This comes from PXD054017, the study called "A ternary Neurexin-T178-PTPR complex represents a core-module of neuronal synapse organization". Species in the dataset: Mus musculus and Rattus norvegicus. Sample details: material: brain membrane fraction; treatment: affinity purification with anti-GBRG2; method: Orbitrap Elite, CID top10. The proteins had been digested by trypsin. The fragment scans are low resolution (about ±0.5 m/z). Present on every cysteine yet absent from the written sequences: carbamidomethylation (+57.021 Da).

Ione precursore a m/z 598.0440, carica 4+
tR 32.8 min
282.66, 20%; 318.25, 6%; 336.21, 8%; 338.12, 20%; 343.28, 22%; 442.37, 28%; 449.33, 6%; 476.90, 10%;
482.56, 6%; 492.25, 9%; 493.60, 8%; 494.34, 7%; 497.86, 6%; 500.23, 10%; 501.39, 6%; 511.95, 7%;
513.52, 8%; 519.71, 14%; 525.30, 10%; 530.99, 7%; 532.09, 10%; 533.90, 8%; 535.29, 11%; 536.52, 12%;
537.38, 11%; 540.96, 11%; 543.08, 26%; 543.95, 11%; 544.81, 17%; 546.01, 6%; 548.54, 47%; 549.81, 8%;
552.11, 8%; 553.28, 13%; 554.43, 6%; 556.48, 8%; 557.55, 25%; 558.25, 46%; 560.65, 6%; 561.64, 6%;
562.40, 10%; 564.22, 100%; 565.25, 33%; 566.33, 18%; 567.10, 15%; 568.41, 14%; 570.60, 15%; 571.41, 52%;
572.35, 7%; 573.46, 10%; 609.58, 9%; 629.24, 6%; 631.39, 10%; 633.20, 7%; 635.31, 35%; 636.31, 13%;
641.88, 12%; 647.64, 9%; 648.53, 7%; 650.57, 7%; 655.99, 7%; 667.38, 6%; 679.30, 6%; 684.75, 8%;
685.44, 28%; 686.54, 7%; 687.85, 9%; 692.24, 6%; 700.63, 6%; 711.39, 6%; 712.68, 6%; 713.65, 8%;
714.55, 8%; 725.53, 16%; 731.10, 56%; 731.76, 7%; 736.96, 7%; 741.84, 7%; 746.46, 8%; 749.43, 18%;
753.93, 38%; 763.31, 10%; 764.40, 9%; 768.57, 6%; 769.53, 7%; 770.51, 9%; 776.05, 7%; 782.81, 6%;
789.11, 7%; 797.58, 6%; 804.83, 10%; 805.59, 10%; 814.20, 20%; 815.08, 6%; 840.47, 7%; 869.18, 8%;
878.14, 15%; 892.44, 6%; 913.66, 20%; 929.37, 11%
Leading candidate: VVHLYRN(+0.98)GKDQDAEQAPEYR 0.90
PTMs: deamidation on N7
Formula: C103H157N31O35
Calculated monoisotopic mass: 2388.1458 Da
Mass error: +0.4 ppm
Explained intensity: 33%
Bond coverage: 10 of 19
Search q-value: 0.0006
Measured neutral mass: 2388.147 Da
Matched peaks: 336.21 is b3+; 338.12 is y2+; 442.37 is b7++; 449.33 is b4+; 564.22 is y4+; 565.25 is y4+ iso1; 635.31 is y5+; 636.31 is y5+ iso1; 725.53 is y12++; 731.10 is y18+++; 749.43 is b13++; 753.93 is y13++; 763.31 is y6+; 814.20 is b14++; 878.14 is b15++; 892.44 is y7+; 913.66 is b16++